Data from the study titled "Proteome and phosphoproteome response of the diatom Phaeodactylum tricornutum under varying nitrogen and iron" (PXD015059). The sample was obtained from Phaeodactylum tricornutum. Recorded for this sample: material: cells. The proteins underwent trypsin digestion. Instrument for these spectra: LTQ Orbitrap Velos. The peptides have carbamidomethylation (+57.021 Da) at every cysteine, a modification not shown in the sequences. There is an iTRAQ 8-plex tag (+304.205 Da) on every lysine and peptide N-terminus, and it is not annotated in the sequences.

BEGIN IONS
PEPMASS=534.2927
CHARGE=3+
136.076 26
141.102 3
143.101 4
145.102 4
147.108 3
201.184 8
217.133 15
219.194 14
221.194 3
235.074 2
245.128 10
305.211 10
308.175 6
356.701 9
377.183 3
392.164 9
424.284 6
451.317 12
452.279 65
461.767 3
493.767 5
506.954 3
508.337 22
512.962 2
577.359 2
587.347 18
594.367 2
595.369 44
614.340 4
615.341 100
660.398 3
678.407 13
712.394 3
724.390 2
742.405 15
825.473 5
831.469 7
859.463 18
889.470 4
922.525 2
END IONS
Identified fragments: y1 (451.317) | y2 (508.337) | y3 (595.369) | y4 (742.405) | y5 (889.470) | y6 2+ (493.767) | b1 (452.279) | b2 (615.341) | b3 (712.394) | b4 (859.463) | y3-H2O (577.359) | y4-CH4SO (678.407) | y4-H2O (724.390) | y5-CH4SO (825.473) | y6-CH4SO (922.525) | y6-CH4SO 2+ (461.767) | a1 (424.284) | a2 (587.347) | a4 (831.469) | p-CH4SO 3+ (512.962) | internal-PF-CO (217.133) | internal-M[+15.9949]S (235.074) | internal-PF (245.128) | internal-PFM[+15.9949] (392.164) | imm(Y) (136.076) | intact tag (305.211)
Best match: FYPFM[+15.9949]SGK 0.99
Modifications: oxidation on M5
Elemental formula: C62[13C]14H113N15[15N]2O18S
Error: -1.1 ppm
Explained intensity: 86%
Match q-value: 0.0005
Stretches of unproven order: none